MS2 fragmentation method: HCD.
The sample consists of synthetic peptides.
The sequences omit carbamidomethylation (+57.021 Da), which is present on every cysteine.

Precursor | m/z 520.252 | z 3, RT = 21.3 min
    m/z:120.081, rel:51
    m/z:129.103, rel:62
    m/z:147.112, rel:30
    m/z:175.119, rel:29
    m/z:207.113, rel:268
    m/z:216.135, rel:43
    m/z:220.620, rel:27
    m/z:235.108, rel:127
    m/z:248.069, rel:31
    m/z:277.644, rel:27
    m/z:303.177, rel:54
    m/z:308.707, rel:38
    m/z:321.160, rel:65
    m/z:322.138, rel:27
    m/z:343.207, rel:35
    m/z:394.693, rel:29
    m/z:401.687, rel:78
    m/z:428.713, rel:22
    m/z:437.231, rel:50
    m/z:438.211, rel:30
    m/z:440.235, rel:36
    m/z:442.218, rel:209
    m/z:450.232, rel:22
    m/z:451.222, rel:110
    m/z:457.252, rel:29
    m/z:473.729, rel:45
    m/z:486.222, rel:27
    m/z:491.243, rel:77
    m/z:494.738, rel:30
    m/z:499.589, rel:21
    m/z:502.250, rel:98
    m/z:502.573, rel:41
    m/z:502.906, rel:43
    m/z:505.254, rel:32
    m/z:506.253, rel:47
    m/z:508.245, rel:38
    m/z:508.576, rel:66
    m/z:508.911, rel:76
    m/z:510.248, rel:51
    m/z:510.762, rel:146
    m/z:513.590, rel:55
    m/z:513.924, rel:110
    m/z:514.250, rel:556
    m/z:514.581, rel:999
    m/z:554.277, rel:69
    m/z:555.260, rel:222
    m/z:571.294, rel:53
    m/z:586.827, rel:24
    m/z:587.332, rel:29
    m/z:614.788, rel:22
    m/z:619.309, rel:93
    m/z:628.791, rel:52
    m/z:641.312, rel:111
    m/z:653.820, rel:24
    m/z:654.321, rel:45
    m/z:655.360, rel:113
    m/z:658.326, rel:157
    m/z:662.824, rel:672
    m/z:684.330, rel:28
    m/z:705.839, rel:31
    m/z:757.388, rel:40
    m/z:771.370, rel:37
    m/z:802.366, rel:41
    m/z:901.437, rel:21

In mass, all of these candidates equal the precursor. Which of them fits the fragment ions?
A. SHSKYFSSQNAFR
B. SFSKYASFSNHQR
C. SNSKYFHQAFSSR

SFSKYASFSNHQR, listed as B. b and y ions that find a matching peak: 2 for A, 20 for B and 1 for C.

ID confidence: 99%
Peak identities: 120.081 Imm-F, 175.119 y1+, 207.113 a2+, 216.135 internal-SK, 220.620 y3++, 235.108 b2+, 277.644 y4++, 303.177 y2+, 321.160 y5++, 322.138 b3+, 394.693 y6++, 438.211 y7++, 440.235 y3+, 442.218 y11+++, 450.232 b4+, 473.729 y8++, 491.243 y12+++, 514.250 parent-H2O+++, 514.581 parent-NH3+++, 554.277 y4+, 555.260 y9++, 619.309 y10++, 628.791 b11++, 641.312 y5+, 653.820 y11-H2O++, 662.824 y11++, 684.330 b6+, 771.370 b7+